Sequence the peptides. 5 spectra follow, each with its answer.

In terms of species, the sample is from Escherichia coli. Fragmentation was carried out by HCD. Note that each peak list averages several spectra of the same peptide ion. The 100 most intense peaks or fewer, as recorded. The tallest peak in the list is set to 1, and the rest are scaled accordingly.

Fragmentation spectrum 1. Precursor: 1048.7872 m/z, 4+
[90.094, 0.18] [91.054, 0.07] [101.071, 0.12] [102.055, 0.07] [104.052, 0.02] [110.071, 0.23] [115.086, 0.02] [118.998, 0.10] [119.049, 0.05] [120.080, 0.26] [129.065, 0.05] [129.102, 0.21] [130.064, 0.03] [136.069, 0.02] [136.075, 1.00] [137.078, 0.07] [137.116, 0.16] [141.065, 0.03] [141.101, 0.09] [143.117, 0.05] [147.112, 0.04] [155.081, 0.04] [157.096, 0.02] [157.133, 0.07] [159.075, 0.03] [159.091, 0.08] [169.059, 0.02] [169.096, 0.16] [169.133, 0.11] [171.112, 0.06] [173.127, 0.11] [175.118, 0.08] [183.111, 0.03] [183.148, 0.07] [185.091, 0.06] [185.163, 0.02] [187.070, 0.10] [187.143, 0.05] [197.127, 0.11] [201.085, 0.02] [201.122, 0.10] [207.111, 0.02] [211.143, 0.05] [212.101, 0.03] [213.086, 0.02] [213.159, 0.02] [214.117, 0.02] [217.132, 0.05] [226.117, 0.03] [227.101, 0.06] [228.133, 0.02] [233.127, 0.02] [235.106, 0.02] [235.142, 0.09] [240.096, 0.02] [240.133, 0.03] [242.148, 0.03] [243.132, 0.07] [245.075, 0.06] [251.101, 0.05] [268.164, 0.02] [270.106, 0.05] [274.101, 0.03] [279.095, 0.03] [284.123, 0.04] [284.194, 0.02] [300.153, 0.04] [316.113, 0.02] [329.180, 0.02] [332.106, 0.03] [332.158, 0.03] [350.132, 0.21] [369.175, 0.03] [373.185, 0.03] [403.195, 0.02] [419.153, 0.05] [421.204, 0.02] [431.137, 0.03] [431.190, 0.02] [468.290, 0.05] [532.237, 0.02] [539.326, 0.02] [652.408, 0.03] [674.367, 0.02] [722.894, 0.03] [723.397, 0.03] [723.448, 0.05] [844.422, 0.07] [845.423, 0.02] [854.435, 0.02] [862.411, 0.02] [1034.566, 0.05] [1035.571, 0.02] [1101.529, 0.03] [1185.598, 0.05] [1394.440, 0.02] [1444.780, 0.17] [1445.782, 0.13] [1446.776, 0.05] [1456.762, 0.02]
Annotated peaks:
102.055 → imm(E)
110.071 → imm(H)
120.080 → imm(F)
129.102 → y1-18
136.075 → imm(Y)
137.078 → imm(Y) iso1
147.112 → y1
159.075 → a2
169.059 → b2-18
187.070 → b2
284.194 → GII internal
300.153 → EGI internal
316.113 → DEA internal
332.106 → TDD internal
350.132 → b3
431.137 → DDEA internal
431.190 → b4-18
468.290 → y4
539.326 → y5
652.408 → y6
674.367 → y13^2
722.894 → y14^2
723.397 → y14^2 iso1
723.448 → y7
1034.566 → y10
1035.571 → y10 iso1
1444.780 → y14
1445.782 → y14 iso1
1446.776 → y14 iso2
Candidate sequences:
  ADYVSITDDEALEAFKTLCLHEGIIPALESSHALAHALK (highly likely)
Theoretical neutral mass: 4191.1198 Da; Source protein: Tryptophan synthase beta chain (trpB, P0A879)

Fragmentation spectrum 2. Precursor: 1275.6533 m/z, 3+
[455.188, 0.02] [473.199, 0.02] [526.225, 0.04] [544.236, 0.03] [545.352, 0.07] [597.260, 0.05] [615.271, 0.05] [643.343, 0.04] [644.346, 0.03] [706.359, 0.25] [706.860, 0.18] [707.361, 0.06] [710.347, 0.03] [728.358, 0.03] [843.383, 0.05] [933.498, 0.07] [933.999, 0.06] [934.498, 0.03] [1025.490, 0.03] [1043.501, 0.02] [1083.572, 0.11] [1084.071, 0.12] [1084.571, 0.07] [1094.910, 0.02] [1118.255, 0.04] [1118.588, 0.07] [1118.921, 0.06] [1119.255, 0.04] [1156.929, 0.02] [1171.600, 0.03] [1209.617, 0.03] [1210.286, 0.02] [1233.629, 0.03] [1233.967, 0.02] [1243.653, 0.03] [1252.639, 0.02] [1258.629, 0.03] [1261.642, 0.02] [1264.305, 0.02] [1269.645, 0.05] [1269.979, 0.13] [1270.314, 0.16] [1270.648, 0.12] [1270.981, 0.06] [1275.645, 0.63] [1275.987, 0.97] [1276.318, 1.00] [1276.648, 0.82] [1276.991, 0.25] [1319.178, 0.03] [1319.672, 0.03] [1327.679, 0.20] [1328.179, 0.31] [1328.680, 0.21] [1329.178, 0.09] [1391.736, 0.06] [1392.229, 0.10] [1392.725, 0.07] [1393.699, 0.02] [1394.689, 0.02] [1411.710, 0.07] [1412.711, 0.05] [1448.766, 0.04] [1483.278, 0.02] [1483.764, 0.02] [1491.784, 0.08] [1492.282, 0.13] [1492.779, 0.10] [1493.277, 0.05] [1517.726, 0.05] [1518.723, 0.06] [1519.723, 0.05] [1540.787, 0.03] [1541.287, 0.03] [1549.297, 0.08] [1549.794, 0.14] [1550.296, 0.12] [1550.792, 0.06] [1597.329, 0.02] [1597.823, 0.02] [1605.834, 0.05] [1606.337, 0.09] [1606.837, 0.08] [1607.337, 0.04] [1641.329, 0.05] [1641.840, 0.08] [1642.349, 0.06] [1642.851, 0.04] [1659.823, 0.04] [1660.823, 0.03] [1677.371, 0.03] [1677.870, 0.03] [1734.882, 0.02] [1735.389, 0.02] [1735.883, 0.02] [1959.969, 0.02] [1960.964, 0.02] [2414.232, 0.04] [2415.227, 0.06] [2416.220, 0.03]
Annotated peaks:
455.188 → b6-18
473.199 → b6
526.225 → b7-18
544.236 → b7
545.352 → y4
597.260 → b8-18
615.271 → b8
643.343 → y5-17
706.359 → y12^2
706.860 → y12^2 iso1
707.361 → y12^2 iso2
710.347 → b9-18
728.358 → b9
843.383 → b10
933.498 → y16^2
933.999 → y16^2 iso1
934.498 → y16^2 iso2
1025.490 → b12-18
1043.501 → b12
1083.572 → y19^2
1084.071 → y19^2 iso1
1084.571 → y19^2 iso2
1171.600 → b13
1269.645 → p-18^3
1269.979 → p-18^3 iso1
1270.314 → p-18^3 iso2
1270.648 → p-18^3 iso3
1275.645 → p^3
1275.987 → p^3 iso1
1276.318 → p^3 iso2
1276.648 → p^3 iso3
1319.178 → y23-17^2
1319.672 → y23-17^2 iso1
1327.679 → y23^2
1328.179 → y23^2 iso1
1328.680 → y23^2 iso2
1329.178 → y23^2 iso3
1391.736 → y24^2
1392.229 → y24^2 iso1
1392.725 → y24^2 iso2
1393.699 → y12-18
1394.689 → y12-18 iso1
1411.710 → y12
1412.711 → y12 iso1
1483.278 → y26-17^2
1483.764 → y26-17^2 iso1
1491.784 → y26^2
1492.282 → y26^2 iso1
1492.779 → y26^2 iso2
1493.277 → y26^2 iso3
1540.787 → y27-17^2
1541.287 → y27-17^2 iso1
1549.297 → y27^2
1549.794 → y27^2 iso1
1550.296 → y27^2 iso2
1550.792 → y27^2 iso3
1597.329 → y28-17^2
1597.823 → y28-17^2 iso1
1605.834 → y28^2
1606.337 → y28^2 iso1
1606.837 → y28^2 iso2
1607.337 → y28^2 iso3
1659.823 → b17
1660.823 → b17 iso1
1734.882 → y15-18
1735.883 → y15-18 iso1
1959.969 → b20
1960.964 → b20 iso1
2414.232 → b24
2415.227 → b24 iso1
2416.220 → b24 iso2
Candidate sequences:
  AGAGTDAAIDSLKPYLDKGDIIIDGGNTFFQDTIRR (highly likely)
Theoretical neutral mass: 3823.9381 Da; Source protein: 6-phosphogluconate dehydrogenase, decarboxylating (gnd, P00350)

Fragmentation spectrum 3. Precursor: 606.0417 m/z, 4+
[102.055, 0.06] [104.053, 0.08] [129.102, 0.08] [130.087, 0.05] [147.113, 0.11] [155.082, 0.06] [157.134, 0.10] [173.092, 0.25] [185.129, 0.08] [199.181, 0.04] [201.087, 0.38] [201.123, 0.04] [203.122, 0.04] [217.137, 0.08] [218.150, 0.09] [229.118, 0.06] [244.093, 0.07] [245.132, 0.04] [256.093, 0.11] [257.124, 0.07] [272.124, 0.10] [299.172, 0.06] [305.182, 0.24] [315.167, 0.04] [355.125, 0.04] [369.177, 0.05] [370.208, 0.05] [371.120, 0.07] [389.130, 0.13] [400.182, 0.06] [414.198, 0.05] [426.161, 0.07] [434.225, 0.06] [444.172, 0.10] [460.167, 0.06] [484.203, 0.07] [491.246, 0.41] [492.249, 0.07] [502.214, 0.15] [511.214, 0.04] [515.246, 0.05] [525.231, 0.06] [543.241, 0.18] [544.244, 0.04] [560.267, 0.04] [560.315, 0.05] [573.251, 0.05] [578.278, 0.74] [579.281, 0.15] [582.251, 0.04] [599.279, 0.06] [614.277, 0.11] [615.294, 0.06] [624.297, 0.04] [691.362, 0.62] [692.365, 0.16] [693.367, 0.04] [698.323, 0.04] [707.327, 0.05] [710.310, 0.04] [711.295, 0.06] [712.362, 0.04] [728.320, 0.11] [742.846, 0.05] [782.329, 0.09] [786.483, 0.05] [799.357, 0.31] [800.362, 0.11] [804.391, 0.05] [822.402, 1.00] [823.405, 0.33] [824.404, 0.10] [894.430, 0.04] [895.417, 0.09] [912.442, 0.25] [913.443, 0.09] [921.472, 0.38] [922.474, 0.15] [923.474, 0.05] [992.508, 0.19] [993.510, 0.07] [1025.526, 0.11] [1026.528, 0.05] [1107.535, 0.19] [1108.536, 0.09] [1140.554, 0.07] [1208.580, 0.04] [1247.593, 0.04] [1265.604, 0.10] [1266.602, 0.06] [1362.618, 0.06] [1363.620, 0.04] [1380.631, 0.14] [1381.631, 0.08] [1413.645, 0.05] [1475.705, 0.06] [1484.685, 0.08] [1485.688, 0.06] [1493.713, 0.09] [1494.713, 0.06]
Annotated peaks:
102.055 → imm(E)
104.053 → imm(M)
129.102 → y1-18
130.087 → y1-17
147.113 → y1
157.134 → AI-28 internal
173.092 → a2
185.129 → AI internal
201.087 → b2
201.123 → y2-17
218.150 → y2
229.118 → LD internal
244.093 → AGD internal
257.124 → ANA internal
272.124 → b3
299.172 → NAI internal
305.182 → y3
370.208 → ANAI internal
389.130 → DGTD internal
400.182 → DVAN internal
426.161 → b5-18
434.225 → y4
444.172 → b5
491.246 → y5
492.249 → y5 iso1
515.246 → a6
525.231 → b6-18
543.241 → b6
544.244 → b6 iso1
560.267 → y6-18
578.278 → y6
579.281 → y6 iso1
614.277 → b7
691.362 → y7
692.365 → y7 iso1
693.367 → y7 iso2
710.310 → b8-18
711.295 → b8-17
728.320 → b8
782.329 → b9-17
799.357 → b9
800.362 → b9 iso1
894.430 → b10-18
895.417 → b10-17
912.442 → b10
913.443 → b10 iso1
1025.526 → b11
1026.528 → b11 iso1
1140.554 → b12
1413.645 → b15
1484.685 → b16
1485.688 → b16 iso1
Candidate sequences:
  AEAGDVANAILDGTDAVM[Oxidation]LSGESAK (almost certain)
Theoretical neutral mass: 2420.1377 Da; Source protein: Pyruvate kinase I (pykF, P0AD61)

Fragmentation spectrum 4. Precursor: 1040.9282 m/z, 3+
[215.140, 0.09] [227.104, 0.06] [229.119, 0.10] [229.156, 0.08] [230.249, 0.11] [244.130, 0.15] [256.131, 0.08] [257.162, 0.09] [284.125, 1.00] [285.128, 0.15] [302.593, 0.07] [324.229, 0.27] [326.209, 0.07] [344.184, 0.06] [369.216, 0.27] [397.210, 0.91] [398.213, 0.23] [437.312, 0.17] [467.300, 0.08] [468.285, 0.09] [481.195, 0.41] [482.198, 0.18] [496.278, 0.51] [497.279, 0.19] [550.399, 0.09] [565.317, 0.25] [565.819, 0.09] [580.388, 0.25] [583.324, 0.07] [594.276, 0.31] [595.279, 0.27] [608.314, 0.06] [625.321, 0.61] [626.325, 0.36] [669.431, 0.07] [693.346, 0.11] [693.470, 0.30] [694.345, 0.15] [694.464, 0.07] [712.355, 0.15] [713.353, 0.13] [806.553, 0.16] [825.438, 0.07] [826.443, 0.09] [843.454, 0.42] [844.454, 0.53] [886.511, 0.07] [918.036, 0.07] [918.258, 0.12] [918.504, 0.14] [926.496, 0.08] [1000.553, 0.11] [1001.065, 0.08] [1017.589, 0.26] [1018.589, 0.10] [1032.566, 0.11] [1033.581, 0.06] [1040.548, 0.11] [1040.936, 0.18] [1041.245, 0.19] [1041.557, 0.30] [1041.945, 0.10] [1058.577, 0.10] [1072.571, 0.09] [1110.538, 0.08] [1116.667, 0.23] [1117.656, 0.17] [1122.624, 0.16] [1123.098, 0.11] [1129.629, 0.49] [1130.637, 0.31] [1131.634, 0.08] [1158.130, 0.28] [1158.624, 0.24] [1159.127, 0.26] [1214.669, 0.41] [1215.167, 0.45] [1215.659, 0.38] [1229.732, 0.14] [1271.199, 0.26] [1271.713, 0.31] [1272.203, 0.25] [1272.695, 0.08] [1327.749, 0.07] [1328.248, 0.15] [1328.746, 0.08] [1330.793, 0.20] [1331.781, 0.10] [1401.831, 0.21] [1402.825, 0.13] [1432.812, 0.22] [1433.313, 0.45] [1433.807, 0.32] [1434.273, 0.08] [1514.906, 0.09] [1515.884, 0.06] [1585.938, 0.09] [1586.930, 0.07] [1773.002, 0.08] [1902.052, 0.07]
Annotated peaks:
229.156 → y2-17
257.162 → b3
324.229 → PLL internal
437.312 → PLLI internal
467.300 → b5
550.399 → PLLII internal
580.388 → b6
693.470 → b7
694.464 → b7 iso1
806.553 → b8
886.511 → y17^2
918.504 → y8
1000.553 → y19^2
1001.065 → y19^2 iso1
1017.589 → y9
1018.589 → y9 iso1
1040.936 → p^3
1116.667 → y10
1117.656 → y10 iso1
1122.624 → y21^2
1158.130 → y22^2
1158.624 → y22^2 iso1
1159.127 → y22^2 iso2
1214.669 → y23^2
1215.167 → y23^2 iso1
1215.659 → y23^2 iso2
1229.732 → y11
1271.199 → y24^2
1271.713 → y24^2 iso1
1272.203 → y24^2 iso2
1272.695 → y24^2 iso3
1327.749 → y25^2
1328.248 → y25^2 iso1
1328.746 → y25^2 iso2
1330.793 → y12
1331.781 → y12 iso1
1401.831 → y13
1402.825 → y13 iso1
1432.812 → y27^2
1433.313 → y27^2 iso1
1433.807 → y27^2 iso2
1514.906 → y14
1515.884 → y14 iso1
1585.938 → y15
1586.930 → y15 iso1
1773.002 → b18-18
Candidate sequences:
  AGKPLLIIAEDVEGEALATLVVNTMRGIVK (almost certain)
Theoretical neutral mass: 3119.7628 Da; Source protein: Chaperonin GroEL (groEL, P0A6F5)

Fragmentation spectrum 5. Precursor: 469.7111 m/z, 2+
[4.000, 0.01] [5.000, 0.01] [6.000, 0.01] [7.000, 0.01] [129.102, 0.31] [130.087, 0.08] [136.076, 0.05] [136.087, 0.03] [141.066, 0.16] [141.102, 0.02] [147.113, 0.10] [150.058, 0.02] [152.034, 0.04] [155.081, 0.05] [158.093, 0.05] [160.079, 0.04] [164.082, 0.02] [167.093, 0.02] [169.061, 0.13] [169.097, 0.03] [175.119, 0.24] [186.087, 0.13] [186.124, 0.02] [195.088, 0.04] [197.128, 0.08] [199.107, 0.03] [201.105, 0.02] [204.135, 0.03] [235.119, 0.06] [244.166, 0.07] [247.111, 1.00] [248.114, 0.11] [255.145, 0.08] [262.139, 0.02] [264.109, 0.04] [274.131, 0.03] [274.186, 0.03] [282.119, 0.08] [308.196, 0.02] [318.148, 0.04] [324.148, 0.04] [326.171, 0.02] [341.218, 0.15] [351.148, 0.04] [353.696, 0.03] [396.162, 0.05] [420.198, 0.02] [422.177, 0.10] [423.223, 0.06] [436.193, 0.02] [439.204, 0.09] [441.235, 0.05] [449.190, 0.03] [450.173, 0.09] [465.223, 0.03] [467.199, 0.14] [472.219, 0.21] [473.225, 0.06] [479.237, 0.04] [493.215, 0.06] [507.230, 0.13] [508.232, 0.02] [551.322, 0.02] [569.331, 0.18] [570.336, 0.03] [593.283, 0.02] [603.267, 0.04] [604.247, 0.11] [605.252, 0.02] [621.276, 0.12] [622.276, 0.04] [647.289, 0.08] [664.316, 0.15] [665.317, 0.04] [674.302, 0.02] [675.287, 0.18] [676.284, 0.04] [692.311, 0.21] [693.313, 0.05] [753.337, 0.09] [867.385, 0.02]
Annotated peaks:
141.102 → AP-28 internal
150.058 → y1
155.081 → PG internal
158.093 → a2
167.093 → GH-28 internal
169.061 → b2-17
169.097 → AP internal
186.087 → b2
195.088 → GH internal
235.119 → HP internal
247.111 → y2
248.114 → y2 iso1
264.109 → SGH-18 internal
282.119 → SGH internal
318.148 → y3
396.162 → NSGH internal
439.204 → a5
449.190 → b5-18
450.173 → b5-17
467.199 → b5
472.219 → y5
473.225 → y5 iso1
593.283 → a7
603.267 → b7-18
604.247 → b7-17
605.252 → b7-17 iso1
621.276 → b7
622.276 → b7 iso1
664.316 → a8
665.317 → a8 iso1
674.302 → b8-18
675.287 → b8-17
676.284 → b8-17 iso1
692.311 → b8
693.313 → b8 iso1
753.337 → y8
867.385 → y9
Candidate sequences:
  ANSGHPGAPM (almost certain)
Theoretical neutral mass: 937.4076 Da; Source protein: Transketolase 2 (tktB, P33570)